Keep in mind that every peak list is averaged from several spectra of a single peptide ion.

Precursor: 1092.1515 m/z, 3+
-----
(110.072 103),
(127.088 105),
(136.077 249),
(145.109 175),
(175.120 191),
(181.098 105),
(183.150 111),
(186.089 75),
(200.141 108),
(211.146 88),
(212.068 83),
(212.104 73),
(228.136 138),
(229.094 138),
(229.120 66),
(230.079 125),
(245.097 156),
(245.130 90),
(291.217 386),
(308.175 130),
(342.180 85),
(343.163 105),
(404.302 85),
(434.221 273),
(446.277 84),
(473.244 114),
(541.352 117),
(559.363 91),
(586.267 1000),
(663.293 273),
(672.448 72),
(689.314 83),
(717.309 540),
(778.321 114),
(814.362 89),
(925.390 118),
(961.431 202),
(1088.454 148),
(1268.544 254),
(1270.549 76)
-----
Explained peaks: 175.12 [y1], 434.22 [y3], 663.29 [y5], 778.32 [y6], 925.39 [y7], 1088.45 [y8], 308.18 [b1], 586.27 [b3], 717.31 [b4], 814.36 [b5], 961.43 [b6], 1268.54 [y10-CH4SO], 689.31 [a4], 186.09 [int(AN)], 200.14 [int(NI-CO)], 212.10 [int(NP)], 228.14 [int(NI)], 229.09 [int(NN)], 229.12 [int(ID)], 230.08 [int(DN)], 245.10 [int(PM(+15.99))], 245.13 [int(PF)], 342.18 [int(NNL)], 343.16 [int(IDN)], 473.24 [int(PFID)], 136.08 [Y immonium], 145.11 [intact tag]
Possible identities:
  (+144.10)-YYDMPFIDNIANNLNPM(+15.99)YFDNDMQR [0.90]
Monoisotopic mass: 3273.4327 Da
Explained intensity: 77%
Backbone bonds with an ion: 11 of 24

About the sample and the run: This one is from Plasmodium falciparum. Fragmentation: HCD.